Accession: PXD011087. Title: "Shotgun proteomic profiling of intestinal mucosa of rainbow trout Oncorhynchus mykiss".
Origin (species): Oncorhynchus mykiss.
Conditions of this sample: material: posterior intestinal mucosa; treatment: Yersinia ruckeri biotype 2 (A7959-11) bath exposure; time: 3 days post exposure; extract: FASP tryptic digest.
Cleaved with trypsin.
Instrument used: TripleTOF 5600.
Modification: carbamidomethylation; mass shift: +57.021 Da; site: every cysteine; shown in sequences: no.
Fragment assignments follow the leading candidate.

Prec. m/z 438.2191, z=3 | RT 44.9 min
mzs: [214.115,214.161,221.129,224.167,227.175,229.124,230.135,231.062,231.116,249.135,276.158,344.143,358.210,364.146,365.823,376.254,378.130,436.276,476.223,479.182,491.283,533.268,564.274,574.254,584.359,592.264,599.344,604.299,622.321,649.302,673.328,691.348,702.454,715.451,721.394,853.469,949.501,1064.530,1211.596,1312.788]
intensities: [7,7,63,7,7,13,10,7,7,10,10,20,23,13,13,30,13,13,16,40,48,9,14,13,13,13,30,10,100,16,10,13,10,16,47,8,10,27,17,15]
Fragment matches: a2 (221.129), int DD (231.062), b2-H2O (231.116), int DDI (344.143), b3 (364.146), y3 (376.254), int FDD (378.130), b4 (479.182), y4 (491.283), b5-H2O (574.254), b5 (592.264), y5 (622.321), b6-H2O (673.328), y6 (721.394), y8 (949.501), y9 (1064.530), y10 (1211.596)
Best candidate: TFDDIVMDTKK
Match probability: 99%
Mods: none
Formula: C57H93N13O20S
Theoretical neutral mass: 1311.6381 Da
Order not shown by the fragments: T9-K11